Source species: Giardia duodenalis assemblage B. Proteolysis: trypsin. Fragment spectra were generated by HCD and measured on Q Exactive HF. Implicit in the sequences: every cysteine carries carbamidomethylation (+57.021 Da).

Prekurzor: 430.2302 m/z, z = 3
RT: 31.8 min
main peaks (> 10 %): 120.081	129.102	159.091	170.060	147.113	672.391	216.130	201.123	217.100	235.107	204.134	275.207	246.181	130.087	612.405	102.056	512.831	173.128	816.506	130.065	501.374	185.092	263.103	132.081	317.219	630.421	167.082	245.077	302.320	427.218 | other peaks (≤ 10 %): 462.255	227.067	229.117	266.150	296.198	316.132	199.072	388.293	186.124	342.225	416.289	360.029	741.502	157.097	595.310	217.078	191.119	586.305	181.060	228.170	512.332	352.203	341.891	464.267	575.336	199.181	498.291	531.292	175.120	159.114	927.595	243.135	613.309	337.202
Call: VEDEWELIKK (prob. 99%)
Formula: C59H93N13O19
Calculated monoisotopic mass: 1287.6711 Da
Mass error: -1.8 ppm
Order not shown by the fragments: D3-E4
Marked peaks: immonium E 102.056; y1-H2O 129.102; y1-NH3 130.087; y1 147.113; immonium W 159.091; a2 201.123; b2 229.117; y2 275.207; y3 388.293; y7-H2O²⁺ 464.267; y4 501.374; y9-H2O²⁺ 586.305; y9²⁺ 595.310; y5-H2O 612.405; y5 630.421; y6 816.506